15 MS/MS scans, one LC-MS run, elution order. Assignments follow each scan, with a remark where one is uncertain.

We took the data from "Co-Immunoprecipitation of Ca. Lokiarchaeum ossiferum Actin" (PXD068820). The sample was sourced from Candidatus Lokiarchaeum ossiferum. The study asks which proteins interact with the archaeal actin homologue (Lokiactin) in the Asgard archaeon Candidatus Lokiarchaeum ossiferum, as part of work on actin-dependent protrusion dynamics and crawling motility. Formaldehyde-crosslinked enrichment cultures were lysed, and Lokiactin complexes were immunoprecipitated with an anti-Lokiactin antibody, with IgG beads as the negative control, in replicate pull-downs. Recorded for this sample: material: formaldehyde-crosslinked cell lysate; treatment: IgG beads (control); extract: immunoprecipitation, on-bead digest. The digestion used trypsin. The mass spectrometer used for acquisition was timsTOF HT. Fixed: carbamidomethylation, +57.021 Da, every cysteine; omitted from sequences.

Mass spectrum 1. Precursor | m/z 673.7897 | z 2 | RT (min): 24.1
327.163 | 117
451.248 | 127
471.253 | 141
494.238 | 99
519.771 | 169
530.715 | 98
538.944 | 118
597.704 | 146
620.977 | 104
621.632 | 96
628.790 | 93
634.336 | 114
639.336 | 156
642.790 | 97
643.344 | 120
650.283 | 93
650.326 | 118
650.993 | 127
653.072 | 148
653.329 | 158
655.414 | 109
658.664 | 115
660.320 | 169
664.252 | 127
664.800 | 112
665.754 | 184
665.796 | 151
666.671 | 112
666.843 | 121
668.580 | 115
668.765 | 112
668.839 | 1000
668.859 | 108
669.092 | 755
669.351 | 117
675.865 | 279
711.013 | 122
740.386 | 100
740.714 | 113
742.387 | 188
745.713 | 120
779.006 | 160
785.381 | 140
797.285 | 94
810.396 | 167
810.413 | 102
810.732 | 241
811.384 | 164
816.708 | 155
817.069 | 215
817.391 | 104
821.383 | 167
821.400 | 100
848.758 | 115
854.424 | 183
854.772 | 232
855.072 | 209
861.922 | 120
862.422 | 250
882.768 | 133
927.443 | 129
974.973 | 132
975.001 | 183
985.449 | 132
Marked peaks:
- y8, 821.383
Match: M(ox)NTYDGVVGSCK (confidence 60%)

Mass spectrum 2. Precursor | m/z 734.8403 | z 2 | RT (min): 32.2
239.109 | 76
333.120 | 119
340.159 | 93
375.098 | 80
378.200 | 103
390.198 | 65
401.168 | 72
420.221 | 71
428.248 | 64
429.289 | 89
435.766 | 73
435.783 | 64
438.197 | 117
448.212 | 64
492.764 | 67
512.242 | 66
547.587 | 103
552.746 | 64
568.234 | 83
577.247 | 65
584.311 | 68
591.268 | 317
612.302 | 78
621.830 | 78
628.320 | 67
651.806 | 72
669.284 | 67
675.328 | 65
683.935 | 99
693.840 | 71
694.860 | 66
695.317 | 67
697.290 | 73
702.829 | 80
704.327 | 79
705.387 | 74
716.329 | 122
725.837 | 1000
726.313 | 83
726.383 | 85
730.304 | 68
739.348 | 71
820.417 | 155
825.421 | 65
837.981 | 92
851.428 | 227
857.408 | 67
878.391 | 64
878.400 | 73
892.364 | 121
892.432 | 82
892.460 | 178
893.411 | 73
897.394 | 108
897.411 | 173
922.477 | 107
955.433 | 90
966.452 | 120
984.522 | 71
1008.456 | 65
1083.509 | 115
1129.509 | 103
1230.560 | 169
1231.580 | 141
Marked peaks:
- b2, 239.109
- b3, 340.159
- y4, 390.198
- y7, 591.268
- precursor-H2O++, 725.837
- precursor-NH3++, 726.313
- y9, 851.428
- b7, 878.400
- y10, 966.452
- y11, 1129.509
- y12, 1230.560
Match: THTYDLFGSGGGEK (confidence 90%)
Molecular formula: C64H93N17O23

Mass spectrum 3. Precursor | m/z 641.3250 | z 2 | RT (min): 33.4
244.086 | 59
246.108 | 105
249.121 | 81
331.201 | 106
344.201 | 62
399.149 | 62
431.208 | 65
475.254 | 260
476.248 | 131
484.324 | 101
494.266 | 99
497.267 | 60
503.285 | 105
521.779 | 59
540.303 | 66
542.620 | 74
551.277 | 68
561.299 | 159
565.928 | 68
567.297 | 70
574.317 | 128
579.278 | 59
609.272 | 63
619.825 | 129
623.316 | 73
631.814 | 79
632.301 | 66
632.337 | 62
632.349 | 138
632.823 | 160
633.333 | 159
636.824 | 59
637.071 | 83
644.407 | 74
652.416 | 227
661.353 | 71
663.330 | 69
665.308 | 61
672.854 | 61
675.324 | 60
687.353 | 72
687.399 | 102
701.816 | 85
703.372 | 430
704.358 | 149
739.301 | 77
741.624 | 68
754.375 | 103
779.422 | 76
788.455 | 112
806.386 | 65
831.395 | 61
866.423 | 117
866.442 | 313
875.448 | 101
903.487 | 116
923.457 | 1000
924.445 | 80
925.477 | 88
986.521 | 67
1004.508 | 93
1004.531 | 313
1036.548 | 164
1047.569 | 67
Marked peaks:
- b3, 246.108
- y5, 561.299
- b6, 579.278
- b7-H2O, 632.301
- y6, 632.337
- y7, 703.372
- y8, 866.442
- y9, 923.457
- y10, 1036.548
Match: SSALGYAAESGIR (confidence 99%)
Molecular formula: C54H88N16O20

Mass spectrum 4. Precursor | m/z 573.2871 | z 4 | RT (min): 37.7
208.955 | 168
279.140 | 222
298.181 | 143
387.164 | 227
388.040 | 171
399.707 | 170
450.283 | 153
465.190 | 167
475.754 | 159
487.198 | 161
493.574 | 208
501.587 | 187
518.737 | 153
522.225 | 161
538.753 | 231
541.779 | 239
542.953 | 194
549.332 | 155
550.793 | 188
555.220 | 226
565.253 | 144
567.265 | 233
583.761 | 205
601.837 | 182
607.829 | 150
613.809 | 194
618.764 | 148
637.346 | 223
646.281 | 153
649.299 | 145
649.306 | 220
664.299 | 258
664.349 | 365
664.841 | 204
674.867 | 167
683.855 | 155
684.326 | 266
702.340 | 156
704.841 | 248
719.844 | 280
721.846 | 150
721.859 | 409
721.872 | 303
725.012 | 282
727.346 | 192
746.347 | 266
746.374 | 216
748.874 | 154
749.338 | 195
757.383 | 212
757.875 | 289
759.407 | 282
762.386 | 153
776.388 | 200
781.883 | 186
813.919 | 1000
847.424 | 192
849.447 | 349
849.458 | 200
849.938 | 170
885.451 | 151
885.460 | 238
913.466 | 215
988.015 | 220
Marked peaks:
- y7-NH3++, 399.707
- b4, 465.190
- b5, 522.225
- y15+++, 542.953
- y5, 549.332
- b7-H2O, 646.281
- b7, 664.299
- y12++, 664.349
- y13++, 721.859
- y14-NH3++, 748.874
- y14++, 757.383
- y15++, 813.919
- y16++, 849.447
- y18++, 913.466
Match: TSEFGAAIADNGQGREHAFLAK (confidence 90%)
Molecular formula: C99H152N30O33

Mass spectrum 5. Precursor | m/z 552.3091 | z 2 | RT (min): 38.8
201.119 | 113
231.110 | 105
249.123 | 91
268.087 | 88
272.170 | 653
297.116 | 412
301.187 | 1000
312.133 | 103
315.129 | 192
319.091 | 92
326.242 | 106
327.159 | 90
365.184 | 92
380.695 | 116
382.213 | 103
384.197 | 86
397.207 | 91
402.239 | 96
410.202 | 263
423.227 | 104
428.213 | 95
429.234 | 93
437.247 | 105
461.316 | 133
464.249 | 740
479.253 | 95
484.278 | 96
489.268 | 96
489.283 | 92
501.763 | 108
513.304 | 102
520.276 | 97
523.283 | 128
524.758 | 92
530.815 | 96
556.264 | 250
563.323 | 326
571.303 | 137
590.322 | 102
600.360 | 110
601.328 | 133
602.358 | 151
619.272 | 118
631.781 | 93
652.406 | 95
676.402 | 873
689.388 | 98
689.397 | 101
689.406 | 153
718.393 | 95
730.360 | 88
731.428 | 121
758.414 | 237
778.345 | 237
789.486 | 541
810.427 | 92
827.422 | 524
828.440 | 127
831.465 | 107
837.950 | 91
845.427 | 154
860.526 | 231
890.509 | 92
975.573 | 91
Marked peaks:
- b3-H2O, 297.116
- y3, 301.187
- b3, 315.129
- int(LLV), 326.242
- b4-H2O, 410.202
- b4, 428.213
- y4, 464.249
- b5-H2O, 523.283
- y5, 563.323
- y6, 676.402
- y7, 789.486
- y8, 860.526
Match: ENALLVYPGK (confidence 99%)
Molecular formula: C51H82N12O15

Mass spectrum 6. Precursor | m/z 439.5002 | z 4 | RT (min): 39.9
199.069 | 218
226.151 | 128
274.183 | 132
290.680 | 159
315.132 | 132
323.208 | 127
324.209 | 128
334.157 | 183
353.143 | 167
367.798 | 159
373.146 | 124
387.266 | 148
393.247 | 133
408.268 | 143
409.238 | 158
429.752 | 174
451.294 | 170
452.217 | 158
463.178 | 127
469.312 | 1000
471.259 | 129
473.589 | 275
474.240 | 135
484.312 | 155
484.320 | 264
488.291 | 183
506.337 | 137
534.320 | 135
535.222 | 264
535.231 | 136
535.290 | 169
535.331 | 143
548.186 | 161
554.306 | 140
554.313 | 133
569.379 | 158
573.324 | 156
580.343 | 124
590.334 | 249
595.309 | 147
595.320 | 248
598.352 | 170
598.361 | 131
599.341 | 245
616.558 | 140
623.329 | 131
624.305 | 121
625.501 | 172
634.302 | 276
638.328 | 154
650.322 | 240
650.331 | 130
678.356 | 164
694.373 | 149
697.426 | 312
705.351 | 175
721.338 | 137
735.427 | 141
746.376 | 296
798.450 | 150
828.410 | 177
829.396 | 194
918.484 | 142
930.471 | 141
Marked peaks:
- y5-H2O++, 290.680
- y4, 469.312
- y5-H2O, 580.343
- y5, 598.352
- y6, 697.426
Match: IVYSHFPITVEPPKK (confidence 60%)

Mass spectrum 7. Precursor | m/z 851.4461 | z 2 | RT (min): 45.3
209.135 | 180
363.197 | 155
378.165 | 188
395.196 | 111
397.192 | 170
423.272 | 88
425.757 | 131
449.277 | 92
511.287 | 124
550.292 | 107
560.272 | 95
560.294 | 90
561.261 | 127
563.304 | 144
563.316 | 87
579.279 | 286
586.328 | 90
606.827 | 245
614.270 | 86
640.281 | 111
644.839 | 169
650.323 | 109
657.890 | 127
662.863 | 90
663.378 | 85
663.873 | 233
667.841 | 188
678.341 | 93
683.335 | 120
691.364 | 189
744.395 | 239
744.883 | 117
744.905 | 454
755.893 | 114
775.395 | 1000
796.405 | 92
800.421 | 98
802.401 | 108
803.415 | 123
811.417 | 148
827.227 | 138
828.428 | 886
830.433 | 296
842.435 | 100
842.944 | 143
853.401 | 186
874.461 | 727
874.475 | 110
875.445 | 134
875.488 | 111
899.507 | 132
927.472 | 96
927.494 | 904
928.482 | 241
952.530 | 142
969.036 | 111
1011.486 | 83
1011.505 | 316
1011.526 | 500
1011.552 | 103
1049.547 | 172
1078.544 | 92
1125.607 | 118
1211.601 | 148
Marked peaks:
- y3, 363.197
- b3, 378.165
- b5-H2O, 560.272
- y5-H2O, 561.261
- y5, 579.279
- y12++, 662.863
- y6, 678.341
- b6, 691.364
- y13++, 744.395
- y7, 775.395
- b7, 828.428
- precursor-H2O++, 842.435
- precursor-H2O++ iso1, 842.944
- y8, 874.461
- b8, 927.494
- y9, 1011.526
Match: VDYLSLHVPVTDSTR (confidence 99%)
Molecular formula: C75H120N20O25

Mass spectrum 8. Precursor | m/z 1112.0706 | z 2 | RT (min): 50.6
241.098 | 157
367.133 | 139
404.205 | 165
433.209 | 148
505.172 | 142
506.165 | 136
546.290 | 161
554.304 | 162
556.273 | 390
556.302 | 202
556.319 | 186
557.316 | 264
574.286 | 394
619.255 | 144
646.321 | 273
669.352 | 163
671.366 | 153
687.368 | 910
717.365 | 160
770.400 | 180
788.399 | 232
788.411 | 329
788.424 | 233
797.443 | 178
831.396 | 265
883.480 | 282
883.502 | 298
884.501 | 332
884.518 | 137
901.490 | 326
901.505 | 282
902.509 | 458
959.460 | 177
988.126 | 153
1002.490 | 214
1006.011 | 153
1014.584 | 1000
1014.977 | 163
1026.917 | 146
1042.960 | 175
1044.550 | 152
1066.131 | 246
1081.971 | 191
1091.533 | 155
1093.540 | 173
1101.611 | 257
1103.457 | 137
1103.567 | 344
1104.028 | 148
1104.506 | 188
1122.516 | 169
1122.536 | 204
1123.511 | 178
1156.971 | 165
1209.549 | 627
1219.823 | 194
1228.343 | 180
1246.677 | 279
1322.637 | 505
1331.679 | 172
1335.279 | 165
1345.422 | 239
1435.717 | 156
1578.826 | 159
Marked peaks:
- a6, 546.290
- b6-H2O, 556.273
- b6, 574.286
- y5, 646.321
- b7-H2O, 669.352
- b7, 687.368
- y6, 717.365
- b8-H2O, 770.400
- b8, 788.411
- y7, 831.396
- b9-H2O, 883.480
- b9, 901.505
- y8, 959.460
- b10, 1014.584
- b11, 1101.611
- precursor-NH3++, 1103.567
- y9-H2O, 1104.506
- y9, 1122.516
- y9 iso1, 1123.511
- y10, 1209.549
- b12-H2O, 1246.677
- y11, 1322.637
- y12, 1435.717
Match: SGQSTILTIISYQNANQEQK (confidence 99%)
Molecular formula: C94H155N27O35

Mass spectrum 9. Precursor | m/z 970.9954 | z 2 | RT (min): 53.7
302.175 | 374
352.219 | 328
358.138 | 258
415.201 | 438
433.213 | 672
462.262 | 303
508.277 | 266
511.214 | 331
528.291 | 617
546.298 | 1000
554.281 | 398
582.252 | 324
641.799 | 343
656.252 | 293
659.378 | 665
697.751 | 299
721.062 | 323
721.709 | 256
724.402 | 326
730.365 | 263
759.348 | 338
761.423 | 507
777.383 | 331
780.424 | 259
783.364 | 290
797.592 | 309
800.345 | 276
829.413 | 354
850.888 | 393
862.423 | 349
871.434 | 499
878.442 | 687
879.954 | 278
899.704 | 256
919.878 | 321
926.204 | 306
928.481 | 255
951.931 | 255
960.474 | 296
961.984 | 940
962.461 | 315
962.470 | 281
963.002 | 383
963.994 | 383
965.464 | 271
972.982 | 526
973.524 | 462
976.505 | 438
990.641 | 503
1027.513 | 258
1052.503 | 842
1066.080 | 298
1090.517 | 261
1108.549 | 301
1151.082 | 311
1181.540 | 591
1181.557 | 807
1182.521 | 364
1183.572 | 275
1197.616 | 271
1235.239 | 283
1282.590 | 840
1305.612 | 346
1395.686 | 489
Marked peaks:
- b3, 302.175
- b4-H2O, 415.201
- b4, 433.213
- y4, 462.262
- b5-H2O, 528.291
- b5, 546.298
- y12++, 641.799
- b6, 659.378
- y16-NH3++, 862.423
- y8, 878.442
- precursor-H2O++, 961.984
- precursor-NH3++, 962.470
- y9, 965.464
- b9, 976.505
- y10, 1052.503
- y11, 1181.557
- y12, 1282.590
- y13, 1395.686
Match: SLTMILTESSIDSTDLSK (confidence 99%)
Molecular formula: C81H141N19O33S

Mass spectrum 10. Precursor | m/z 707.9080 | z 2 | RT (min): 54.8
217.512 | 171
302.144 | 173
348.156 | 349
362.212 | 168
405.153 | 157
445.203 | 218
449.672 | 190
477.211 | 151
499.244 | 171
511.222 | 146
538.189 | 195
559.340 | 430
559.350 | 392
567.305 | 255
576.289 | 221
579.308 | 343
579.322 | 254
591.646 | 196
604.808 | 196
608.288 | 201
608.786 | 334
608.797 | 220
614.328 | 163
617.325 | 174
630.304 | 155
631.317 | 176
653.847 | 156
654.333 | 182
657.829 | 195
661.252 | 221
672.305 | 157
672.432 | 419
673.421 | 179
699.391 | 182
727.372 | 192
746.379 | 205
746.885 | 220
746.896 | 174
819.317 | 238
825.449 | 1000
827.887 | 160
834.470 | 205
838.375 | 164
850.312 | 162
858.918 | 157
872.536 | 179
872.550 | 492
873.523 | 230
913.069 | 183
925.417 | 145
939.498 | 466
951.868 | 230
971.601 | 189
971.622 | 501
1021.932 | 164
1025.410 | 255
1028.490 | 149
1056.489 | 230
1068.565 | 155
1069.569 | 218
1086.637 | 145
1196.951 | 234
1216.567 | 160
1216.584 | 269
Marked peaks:
- y5, 559.350
- b7, 630.304
- y6, 672.432
- precursor-NH3++, 699.391
- y8, 872.550
- y9, 971.622
- y10, 1086.637
Match: SGALDVSIIPTLTK (confidence 90%)
Molecular formula: C63H111N15O21

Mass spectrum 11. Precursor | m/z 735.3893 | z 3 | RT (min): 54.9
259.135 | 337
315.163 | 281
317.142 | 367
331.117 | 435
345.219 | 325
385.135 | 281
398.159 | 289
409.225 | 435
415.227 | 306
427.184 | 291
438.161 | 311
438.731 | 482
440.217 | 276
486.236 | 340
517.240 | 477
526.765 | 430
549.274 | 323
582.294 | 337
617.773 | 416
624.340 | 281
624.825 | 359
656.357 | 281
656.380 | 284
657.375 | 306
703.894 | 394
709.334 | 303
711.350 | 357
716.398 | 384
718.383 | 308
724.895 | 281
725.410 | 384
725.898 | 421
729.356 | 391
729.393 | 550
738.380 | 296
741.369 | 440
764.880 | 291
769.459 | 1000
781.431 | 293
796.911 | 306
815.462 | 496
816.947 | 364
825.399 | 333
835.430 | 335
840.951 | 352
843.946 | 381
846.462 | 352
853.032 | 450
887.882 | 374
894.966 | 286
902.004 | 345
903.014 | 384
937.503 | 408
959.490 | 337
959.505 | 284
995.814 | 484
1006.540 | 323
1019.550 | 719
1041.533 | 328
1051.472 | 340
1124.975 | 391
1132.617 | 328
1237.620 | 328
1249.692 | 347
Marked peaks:
- a3, 259.135
- int(NLS), 315.163
- int(TTN), 317.142
- b4-NH3, 385.135
- y6, 656.380
- y13++, 724.895
- precursor-H2O+++, 729.393
- b8-H2O, 738.380
- y7, 769.459
- y14++, 781.431
- y15++, 816.947
- y17++, 902.004
- y18++, 959.505
- y9, 1019.550
- y10, 1132.617
Match: ASQDLGALTTNLSYIASTHIK (confidence 90%)
Molecular formula: C96H158N26O33

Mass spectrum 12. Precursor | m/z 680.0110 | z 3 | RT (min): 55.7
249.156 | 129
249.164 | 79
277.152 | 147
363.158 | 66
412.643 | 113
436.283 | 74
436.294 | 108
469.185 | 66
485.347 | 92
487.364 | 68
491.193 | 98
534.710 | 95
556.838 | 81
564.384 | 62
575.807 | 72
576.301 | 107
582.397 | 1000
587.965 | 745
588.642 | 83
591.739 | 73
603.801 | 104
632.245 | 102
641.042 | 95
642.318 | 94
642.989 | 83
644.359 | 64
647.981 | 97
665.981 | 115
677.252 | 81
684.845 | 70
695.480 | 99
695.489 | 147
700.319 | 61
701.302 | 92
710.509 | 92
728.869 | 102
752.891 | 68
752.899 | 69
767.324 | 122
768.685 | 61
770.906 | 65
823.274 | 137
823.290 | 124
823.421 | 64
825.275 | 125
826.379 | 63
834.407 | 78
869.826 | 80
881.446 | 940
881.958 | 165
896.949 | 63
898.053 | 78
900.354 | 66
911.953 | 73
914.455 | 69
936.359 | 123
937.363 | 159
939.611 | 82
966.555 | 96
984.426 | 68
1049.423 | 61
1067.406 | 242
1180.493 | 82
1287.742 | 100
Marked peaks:
- a2, 249.156
- b2, 277.152
- int(PPIK), 436.294
- y4, 485.347
- y5, 582.397
- y15+++, 587.965
- y16+++, 642.318
- y6, 695.480
- y13++, 752.899
- y15++, 881.446
- y8, 939.611
Match: LYPCSMTMDLMIPPIKK (confidence 90%)
Molecular formula: C91H152N20O24S4

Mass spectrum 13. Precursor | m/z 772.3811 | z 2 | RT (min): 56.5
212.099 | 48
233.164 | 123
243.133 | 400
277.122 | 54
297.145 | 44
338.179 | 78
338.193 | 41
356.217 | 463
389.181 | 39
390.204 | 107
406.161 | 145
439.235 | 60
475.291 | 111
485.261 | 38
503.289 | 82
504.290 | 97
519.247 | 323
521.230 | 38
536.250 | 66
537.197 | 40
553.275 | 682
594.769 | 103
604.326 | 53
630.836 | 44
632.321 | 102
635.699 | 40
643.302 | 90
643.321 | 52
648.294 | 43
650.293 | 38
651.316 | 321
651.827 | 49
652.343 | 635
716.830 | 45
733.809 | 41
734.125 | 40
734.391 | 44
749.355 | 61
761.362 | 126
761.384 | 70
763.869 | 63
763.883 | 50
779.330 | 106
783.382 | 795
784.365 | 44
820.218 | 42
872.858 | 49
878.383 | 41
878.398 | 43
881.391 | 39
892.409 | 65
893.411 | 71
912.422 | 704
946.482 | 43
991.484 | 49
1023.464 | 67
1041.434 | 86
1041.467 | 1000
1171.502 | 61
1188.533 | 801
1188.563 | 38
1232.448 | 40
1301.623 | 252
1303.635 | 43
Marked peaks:
- b2, 243.133
- y2, 338.179
- b3, 356.217
- int(EIF), 390.204
- int(FEE), 406.161
- y3, 439.235
- a4, 475.291
- b4, 503.289
- int(EIFE), 519.247
- y8++, 521.230
- y4-NH3, 536.250
- int(FEEM), 537.197
- y4, 553.275
- y9++, 594.769
- b5, 632.321
- y10++, 651.316
- y5, 652.343
- b6, 761.362
- precursor-NH3++, 763.869
- y6, 783.382
- b7, 892.409
- b7 iso1, 893.411
- y7, 912.422
- b8, 991.484
- y8-H2O, 1023.464
- y8, 1041.467
- y9-NH3, 1171.502
- y9, 1188.533
- b10-H2O, 1188.563
- y10, 1301.623
Match: LEIFEEMVNTYR (confidence 99%)
Molecular formula: C69H106N16O22S

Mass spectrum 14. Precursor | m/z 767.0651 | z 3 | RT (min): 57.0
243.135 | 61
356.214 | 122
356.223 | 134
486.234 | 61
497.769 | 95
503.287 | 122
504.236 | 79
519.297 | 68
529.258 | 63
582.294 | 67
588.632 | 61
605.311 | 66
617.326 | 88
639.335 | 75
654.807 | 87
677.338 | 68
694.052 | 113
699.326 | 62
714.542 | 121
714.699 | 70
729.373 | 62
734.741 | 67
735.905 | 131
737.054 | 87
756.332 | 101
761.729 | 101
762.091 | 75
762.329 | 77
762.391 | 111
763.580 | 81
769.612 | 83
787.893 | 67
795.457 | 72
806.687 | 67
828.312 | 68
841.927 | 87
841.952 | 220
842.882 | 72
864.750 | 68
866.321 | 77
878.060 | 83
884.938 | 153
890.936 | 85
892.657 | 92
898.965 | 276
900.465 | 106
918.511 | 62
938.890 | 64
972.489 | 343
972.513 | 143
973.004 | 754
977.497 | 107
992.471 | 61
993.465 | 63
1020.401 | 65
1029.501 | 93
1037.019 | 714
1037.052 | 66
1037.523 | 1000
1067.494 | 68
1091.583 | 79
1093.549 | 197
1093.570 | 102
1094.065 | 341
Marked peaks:
- b3, 356.214
- b4, 503.287
- b5, 617.326
- y5, 639.335
- y19+++, 729.373
- y13++, 735.905
- y15++, 841.952
- y16++, 898.965
- y17++, 972.489
- y18++, 1037.019
- y18++ iso1, 1037.523
- y19++, 1093.570
Match: ILEFNPDHPTVQGLVELYSK (confidence 90%)
Molecular formula: C106H163N25O32

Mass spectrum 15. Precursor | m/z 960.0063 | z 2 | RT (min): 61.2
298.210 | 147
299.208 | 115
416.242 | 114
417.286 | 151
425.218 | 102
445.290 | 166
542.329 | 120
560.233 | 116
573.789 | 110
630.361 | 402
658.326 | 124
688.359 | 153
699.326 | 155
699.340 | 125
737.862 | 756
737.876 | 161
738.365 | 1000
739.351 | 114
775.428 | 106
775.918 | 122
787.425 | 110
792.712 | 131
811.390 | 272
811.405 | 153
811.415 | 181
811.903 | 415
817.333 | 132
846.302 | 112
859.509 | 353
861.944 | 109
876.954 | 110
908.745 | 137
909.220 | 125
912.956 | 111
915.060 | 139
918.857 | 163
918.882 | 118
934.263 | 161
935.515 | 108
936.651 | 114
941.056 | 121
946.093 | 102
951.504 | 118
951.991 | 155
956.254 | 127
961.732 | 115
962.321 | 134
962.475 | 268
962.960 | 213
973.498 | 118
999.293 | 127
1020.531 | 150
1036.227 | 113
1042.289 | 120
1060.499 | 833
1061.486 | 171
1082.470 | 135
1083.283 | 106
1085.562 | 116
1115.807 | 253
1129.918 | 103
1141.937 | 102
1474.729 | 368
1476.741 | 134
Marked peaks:
- b3, 298.210
- b5, 542.329
- y6, 699.326
- y13++, 737.862
- y13++ iso1, 738.365
- y14++, 811.405
- b8, 859.509
- precursor-NH3++, 951.504
- y9, 1060.499
- y13, 1474.729
Match: VVVFPIGFPYTPDQDPK (confidence 90%)
Molecular formula: C93H135N19O25